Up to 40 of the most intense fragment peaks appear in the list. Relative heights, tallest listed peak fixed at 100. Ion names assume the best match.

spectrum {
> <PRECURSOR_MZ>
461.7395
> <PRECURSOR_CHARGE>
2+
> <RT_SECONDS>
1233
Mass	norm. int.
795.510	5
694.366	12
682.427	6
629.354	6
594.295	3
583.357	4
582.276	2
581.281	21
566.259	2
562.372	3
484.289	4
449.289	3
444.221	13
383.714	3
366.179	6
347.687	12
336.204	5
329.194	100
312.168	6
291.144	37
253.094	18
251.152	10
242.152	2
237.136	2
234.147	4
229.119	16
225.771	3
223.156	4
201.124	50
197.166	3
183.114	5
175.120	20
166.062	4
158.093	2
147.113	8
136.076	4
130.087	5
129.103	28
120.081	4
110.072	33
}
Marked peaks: y1 +R (175.12) | y3 +PG (329.19) | y4 +D (444.22) | y5 +H (581.28) | y5^2+ (291.14) | y6 +I (694.37) | y6^2+ (347.69) | b2 +EV (229.12) | b5 +IHD (594.30) | y1-NH3 (158.09) | y3-NH3 (312.17) | a2 (201.12) | internal-IH-CO (223.16) | internal-IH (251.15) | internal-HD (253.09) | internal-IHD (366.18) | immonium H (110.07)
Candidates, best first:
#1 EVIHDPGR [firm]
Modifications: none | Calculated mass: 921.4668 Da | Precursor error: -2.6 ppm | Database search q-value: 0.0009 | Neutral mass: 921.464 Da | Termini: one end was not made by the enzyme | Residues the ladder does not order: E1-V2, P6-G7

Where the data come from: Peptides were generated by digestion with trypsin. How were the ions fragmented? By HCD.